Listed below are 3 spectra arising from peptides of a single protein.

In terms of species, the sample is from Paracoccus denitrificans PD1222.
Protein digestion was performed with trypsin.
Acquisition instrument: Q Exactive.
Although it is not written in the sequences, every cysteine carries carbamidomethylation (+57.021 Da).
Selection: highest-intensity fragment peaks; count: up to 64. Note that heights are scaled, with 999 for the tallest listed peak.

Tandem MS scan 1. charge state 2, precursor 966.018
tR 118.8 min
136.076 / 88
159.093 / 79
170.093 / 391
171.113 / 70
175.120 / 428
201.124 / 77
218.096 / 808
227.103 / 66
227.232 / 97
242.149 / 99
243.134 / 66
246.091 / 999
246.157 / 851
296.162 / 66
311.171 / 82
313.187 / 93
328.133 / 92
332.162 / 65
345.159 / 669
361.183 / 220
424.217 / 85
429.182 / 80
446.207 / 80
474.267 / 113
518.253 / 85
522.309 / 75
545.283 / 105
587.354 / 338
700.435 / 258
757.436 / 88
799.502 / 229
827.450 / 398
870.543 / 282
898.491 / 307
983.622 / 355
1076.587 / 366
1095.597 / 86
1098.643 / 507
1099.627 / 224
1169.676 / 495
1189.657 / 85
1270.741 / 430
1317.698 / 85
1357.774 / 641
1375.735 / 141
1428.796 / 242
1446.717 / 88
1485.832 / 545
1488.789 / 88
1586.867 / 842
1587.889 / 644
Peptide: NMVTGASTADLAVILIDAR
Conf.: secure
Peak labels: b2 (246.091), y2 (246.157), y16 (1586.867), a2 (218.096), b3 (345.159), y13 (1357.774), y15 (1485.832), y10 (1098.643), y11 (1169.676), y12 (1270.741), y1 (175.120), y9 (983.622), y5 (587.354), y8 (870.543), y6 (700.435), y14 (1428.796), y7 (799.502), y3 (361.183), y4 (474.267), b3-17 (328.133), b4-17 (429.182), b4 (446.207), int. VT (201.124), int. AV (171.113), int. MVT (332.162)
Probable second peptide in the scan: QALEIADIGYVLVQGANR, 2+, precursor 965.53. Ions: b3 (313.187), y5 (545.283), y7 (757.436), y10 (1076.587), y13 (1375.735)

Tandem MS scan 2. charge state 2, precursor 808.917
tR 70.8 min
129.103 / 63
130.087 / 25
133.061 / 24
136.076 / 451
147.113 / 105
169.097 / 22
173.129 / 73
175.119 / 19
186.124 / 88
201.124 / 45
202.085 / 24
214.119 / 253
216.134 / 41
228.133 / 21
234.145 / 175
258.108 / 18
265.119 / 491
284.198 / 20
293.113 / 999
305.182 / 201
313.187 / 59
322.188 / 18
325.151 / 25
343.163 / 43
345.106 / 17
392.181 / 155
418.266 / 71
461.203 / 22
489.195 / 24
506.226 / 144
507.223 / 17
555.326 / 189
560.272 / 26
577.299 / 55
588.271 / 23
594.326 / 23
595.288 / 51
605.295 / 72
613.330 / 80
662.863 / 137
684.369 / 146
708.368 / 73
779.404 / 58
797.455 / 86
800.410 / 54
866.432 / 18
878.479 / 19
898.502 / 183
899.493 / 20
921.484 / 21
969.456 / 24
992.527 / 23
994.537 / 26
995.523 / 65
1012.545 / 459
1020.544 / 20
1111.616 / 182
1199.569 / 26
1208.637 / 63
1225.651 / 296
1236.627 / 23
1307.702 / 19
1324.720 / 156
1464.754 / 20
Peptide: YEVNVNTLEHLASK
Conf.: secure
Peak labels: b2 (293.113), a2 (265.119), y9 (1012.545), Imm-Y (136.076), y11 (1225.651), int. VN (214.119), y3 (305.182), y5 (555.326), y8 (898.502), y10 (1111.616), y2 (234.145), y12 (1324.720), b3 (392.181), y6 (684.369), b4 (506.226), y12(2+) (662.863), y1 (147.113), int. VN-28 (186.124), y7 (797.455), y11(2+) (613.330), b5 (605.295), y4 (418.266), y9-17 (995.523), y1-18 (129.103), y11-17 (1208.637), int. VNV (313.187), a5 (577.299), precursor-17(2+) (800.410), int. EVN (343.163), y2-18 (216.134), b10 (1199.569), y9-18 (994.537), int. EVN-18 (325.151), y1-17 (130.087), b4-17 (489.195), b5-17 (588.271), y12-17 (1307.702), int. HLA (322.188)

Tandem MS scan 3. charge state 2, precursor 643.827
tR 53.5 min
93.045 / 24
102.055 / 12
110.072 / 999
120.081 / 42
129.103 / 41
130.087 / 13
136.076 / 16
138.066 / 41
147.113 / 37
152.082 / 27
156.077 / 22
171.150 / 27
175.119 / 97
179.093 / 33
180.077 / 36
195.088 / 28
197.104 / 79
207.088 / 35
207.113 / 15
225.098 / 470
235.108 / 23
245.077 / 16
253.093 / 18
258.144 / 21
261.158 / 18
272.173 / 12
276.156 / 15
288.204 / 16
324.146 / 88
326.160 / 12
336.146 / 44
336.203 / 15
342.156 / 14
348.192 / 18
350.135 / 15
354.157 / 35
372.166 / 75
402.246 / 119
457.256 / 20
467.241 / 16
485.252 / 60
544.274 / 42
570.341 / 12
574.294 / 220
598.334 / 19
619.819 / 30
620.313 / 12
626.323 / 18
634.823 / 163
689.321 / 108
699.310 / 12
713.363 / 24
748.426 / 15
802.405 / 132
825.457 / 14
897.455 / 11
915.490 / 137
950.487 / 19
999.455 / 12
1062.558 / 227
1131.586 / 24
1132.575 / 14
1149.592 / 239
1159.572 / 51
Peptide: HSFLLDGDNIR
Conf.: secure
Peak labels: Imm-H (110.072), b2 (225.098), y10 (1149.592), y9 (1062.558), y5 (574.294), precursor-18(2+) (634.823), y8 (915.490), y7 (802.405), y3 (402.246), y6 (689.321), y1 (175.119), a2 (197.104), b3 (372.166), b4 (485.252), Imm-F (120.081), b3-18 (354.157), b2-18 (207.088), y10-18 (1131.586), b6 (713.363), int. SF (235.108), a4 (457.256), b5 (598.334), int. SFL (348.192), int. FL (261.158), y2 (288.204), b4-18 (467.241), int. SF-28 (207.113), b9 (999.455), a5 (570.341)

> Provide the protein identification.
Multifunctional fusion protein (cysC, A1BAB6).

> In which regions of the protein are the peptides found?
NMVTGASTADLAVILIDAR (128-146), YEVNVNTLEHLASK (378-391), HSFLLDGDNIR (499-509).

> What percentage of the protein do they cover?
covered=44; length=640 residues; coverage=7%